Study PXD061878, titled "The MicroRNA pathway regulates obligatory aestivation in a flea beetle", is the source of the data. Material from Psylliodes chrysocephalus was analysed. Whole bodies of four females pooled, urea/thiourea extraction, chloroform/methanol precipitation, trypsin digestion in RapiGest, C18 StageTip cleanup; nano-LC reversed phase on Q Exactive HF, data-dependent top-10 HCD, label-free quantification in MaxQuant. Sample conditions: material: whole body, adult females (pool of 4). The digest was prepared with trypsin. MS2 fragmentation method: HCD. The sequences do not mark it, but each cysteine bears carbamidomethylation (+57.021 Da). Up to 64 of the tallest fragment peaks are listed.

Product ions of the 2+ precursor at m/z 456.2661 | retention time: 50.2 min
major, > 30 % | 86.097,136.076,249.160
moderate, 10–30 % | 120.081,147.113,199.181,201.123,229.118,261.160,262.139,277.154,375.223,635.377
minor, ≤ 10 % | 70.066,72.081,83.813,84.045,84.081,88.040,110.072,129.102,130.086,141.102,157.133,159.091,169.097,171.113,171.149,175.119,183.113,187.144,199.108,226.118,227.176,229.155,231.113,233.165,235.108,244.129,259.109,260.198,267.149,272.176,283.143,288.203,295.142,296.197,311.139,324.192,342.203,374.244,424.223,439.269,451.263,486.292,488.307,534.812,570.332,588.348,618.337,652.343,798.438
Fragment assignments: 147.113 -> y1 +K; 262.139 -> y2 +D; 375.223 -> y3 +I; 488.307 -> y4 +L; 635.377 -> y5 +F; 798.438 -> y6 +Y; 277.154 -> b2 +LY; 424.223 -> b3 +F; 129.102 -> y1-18; 130.086 -> y1-17; 244.129 -> y2-18; 249.160 -> a2; 199.181 -> internal LI-28; 201.123 -> internal ID-28; 227.176 -> internal LI; 229.118 -> internal ID; 233.165 -> internal FL-28; 261.160 -> internal FL; 283.143 -> internal YF-28; 311.139 -> internal YF; 342.203 -> internal LID; 374.244 -> internal FLI; 84.081 -> imm K-17; 86.097 -> imm L/I; 88.040 -> imm D; 120.081 -> imm F; 136.076 -> imm Y
Sequence: LYFLIDK
Chance of being right: 99%
Modified residues: none | Chemical formula: C46H70N8O11 | Calculated monoisotopic mass: 910.5164 Da | Precursor mass error: +1.4 ppm | Intensity explained: 84% | Protein: Alpha-tubulin N-acetyltransferase (PSYICH_LOCUS12028, A0A9P0D1J2) | Protein's organism: Psylliodes chrysocephalus | Precursor neutral mass: 910.518 Da